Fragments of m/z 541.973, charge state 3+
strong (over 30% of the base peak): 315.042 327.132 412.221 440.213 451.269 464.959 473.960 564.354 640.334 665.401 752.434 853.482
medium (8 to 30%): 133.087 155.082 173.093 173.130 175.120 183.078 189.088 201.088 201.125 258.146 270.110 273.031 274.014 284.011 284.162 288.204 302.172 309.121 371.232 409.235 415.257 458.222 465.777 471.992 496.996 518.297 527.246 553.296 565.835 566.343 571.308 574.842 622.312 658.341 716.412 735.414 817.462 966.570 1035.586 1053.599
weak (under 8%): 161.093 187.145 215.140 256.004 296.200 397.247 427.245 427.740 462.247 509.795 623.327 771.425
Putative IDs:
1. EASGLLSLTSTLYLR	high
Mods: none
Calculated monoisotopic mass: 1622.8879 Da
Bond coverage: 11 of 14
From protein: Basal cell adhesion molecule (BCAM, P50895)
Protein's organism: Homo sapiens
Neutral mass: 1622.897 Da
Fragment matches:
752.434 → y(6)
451.269 → y(3)
853.482 → y(7)
564.354 → y(4)
665.401 → y(5)
440.213 → b(5)-H2O
327.132 → b(4)-H2O
640.334 → b(7)-H2O
553.296 → b(6)-H2O
183.078 → b(2)-H2O
288.204 → y(2)
574.842 → y(10)-H2O++
658.341 → b(7)
173.130 → int LS-CO
173.093 → a(2)
175.120 → y(1)
201.125 → int LS
258.146 → int SGL
270.110 → b(3)-H2O
518.297 → y(9)-H2O++
201.088 → b(2)
415.257 → int LSLT
966.570 → y(8)
189.088 → int TS
458.222 → b(5)
284.162 → int SLT-H2O
571.308 → b(6)
1053.599 → y(9)
302.172 → int SLT
1035.586 → y(9)-H2O
735.414 → y(6)-NH3
371.232 → int SGLL
187.145 → int LT-CO
215.140 → int LT
771.425 → b(8)
161.093 → int TS-CO
427.245 → y(7)++

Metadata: In terms of species, the sample is from Homo sapiens. enzyme=trypsin. MS/MS fragmentation: HCD.